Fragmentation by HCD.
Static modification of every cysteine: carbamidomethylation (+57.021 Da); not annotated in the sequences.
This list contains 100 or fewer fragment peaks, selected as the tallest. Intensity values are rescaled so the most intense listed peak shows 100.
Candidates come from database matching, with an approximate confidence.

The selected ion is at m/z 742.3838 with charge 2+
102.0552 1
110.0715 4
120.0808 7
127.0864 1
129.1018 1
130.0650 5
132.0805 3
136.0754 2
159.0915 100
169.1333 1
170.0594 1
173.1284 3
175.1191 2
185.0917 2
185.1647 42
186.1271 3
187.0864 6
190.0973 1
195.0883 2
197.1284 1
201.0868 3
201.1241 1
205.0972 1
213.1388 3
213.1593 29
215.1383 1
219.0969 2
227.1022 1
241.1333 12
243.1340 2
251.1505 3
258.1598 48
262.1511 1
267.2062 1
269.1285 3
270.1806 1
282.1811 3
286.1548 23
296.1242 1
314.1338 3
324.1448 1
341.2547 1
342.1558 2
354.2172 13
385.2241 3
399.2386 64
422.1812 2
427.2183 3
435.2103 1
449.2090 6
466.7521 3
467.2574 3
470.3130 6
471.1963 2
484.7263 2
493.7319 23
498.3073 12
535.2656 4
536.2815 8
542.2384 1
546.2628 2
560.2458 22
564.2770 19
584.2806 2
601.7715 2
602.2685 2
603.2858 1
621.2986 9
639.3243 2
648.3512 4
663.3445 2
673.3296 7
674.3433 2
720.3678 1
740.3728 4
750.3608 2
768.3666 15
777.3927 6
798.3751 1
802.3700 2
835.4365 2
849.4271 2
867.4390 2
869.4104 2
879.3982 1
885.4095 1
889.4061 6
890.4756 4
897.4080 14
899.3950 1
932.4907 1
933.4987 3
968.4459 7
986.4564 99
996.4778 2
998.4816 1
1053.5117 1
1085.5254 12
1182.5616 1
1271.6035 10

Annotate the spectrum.
219.10 = y2 +EA | 560.25 = y5 +HGF | 673.33 = y6 +L | 802.37 = y7 +E | 889.41 = y8 +S | 986.46 = y9 +P | 493.73 = y9^2 | 1085.53 = y10 +V | 1271.60 = y11 +W | 213.16 = b2 +LV | 399.24 = b3 +W | 498.31 = b4 +V | 201.09 = y2-H2O | 542.24 = y5-H2O | 968.45 = y9-H2O | 484.73 = y9-H2O^2 | 185.16 = a2 | 470.31 = a4 | 169.13 = int(VP-CO) | 185.09 = int(PS) | 195.09 = int(HG) | 197.13 = int(VP) | 205.10 = int(GF) | 215.14 = int(EL-CO) | 243.13 = int(EL) | 251.15 = int(LH) | 258.16 = int(VW-CO) | 286.15 = int(VW) | 296.12 = int(PSE-H2O) | 314.13 = int(PSE) | 342.16 = int(HGF) | 385.22 = int(VWV) | 427.22 = int(PSEL) | 471.20 = int(HGFE) | 564.28 = int(PSELH) | 621.30 = int(PSELHG) | 102.06 = imm. E | 110.07 = imm. H | 120.08 = imm. F | 159.09 = imm. W

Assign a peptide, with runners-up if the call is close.
LVWVPSELHGFEA
Match probability: 0.99